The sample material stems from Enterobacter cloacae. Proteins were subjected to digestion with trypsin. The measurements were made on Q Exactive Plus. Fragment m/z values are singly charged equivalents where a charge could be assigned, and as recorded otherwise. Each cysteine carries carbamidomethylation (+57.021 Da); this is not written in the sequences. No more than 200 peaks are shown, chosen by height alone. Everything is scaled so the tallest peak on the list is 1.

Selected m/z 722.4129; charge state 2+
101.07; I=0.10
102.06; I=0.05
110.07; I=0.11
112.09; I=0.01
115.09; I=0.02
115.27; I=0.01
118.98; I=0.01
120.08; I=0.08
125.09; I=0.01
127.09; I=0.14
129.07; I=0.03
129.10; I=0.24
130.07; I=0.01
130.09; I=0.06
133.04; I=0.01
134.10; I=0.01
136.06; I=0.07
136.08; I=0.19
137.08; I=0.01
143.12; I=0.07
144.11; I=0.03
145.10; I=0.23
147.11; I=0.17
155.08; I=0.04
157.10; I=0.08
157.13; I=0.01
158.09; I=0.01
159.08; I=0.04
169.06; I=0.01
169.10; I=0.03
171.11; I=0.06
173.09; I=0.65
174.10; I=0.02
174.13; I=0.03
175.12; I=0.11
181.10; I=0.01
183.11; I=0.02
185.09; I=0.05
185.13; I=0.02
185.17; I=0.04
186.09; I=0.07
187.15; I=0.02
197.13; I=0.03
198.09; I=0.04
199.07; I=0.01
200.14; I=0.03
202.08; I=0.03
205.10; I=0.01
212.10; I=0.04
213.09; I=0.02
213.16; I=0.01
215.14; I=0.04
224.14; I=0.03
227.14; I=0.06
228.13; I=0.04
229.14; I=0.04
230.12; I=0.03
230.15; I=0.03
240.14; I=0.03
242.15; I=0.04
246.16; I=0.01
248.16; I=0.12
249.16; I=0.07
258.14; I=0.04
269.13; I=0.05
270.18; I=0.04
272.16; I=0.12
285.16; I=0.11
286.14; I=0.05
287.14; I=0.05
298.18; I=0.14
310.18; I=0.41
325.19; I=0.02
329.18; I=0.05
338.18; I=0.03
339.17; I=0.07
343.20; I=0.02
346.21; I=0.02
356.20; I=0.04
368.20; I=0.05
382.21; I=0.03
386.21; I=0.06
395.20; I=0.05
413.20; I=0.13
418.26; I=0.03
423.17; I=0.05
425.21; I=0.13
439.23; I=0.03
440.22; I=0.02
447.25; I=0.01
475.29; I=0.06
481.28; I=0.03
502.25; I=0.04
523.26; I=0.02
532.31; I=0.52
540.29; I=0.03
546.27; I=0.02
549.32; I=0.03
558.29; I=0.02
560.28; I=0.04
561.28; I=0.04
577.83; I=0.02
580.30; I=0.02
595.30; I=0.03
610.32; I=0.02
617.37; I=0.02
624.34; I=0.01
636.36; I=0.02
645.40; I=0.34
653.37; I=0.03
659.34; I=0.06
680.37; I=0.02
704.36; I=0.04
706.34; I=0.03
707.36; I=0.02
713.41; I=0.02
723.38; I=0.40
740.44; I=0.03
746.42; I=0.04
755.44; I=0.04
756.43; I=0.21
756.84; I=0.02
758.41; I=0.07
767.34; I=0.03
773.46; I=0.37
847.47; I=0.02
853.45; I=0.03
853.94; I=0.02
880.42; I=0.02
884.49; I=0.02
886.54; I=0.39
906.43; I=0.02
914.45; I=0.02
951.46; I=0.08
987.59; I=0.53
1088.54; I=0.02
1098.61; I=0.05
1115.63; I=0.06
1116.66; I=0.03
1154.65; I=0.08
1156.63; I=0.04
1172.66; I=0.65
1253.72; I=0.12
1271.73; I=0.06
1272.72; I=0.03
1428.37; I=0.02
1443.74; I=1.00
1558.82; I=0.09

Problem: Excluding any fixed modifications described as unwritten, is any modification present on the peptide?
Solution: No, none to report.

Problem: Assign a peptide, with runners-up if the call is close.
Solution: TAVGQTIQIGGGITK - 0.99

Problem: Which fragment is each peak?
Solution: imm(Q) at 101.07, y1-H2O at 129.10, y1-NH3 at 130.09, int AV-CO at 143.12, a2 at 145.10, y1 at 147.11, b2-H2O at 155.08, int VG at 157.10, int GQ-CO at 158.09, int AV at 171.11, b2 at 173.09, b2 isotope at 174.10, int GQ at 186.09, int TI-CO at 187.15, int TI-H2O at 197.13, int QT-H2O at 212.10, int TI at 215.14, int AVG at 228.13, int QT at 230.12, y2-H2O at 230.15, int IQ at 242.15, y2 at 248.16, int GQT-H2O at 269.13, b3 at 272.16, int VGQ at 285.16, int GQT at 287.14, int QTI-H2O at 325.19, b4 at 329.18, int QTI at 343.20, int AVGQ at 356.20, int VGQT at 386.21, y4 at 418.26, b5-H2O at 439.23, y5 at 475.29, y6 at 532.31, b6-H2O at 540.29, y11-H2O(2+) at 549.32, b6 at 558.29, y12-H2O(2+) at 577.83, y7 at 645.40, b7-H2O at 653.37, p-H2O(2+) at 713.41, y8-H2O at 755.44, y8-NH3 at 756.43, y8 at 773.46, y9 at 886.54, y10 at 987.59, y11-NH3 at 1098.61, y11 at 1115.63, y12-H2O at 1154.65, y12 at 1172.66, y13-H2O at 1253.72, y13 at 1271.73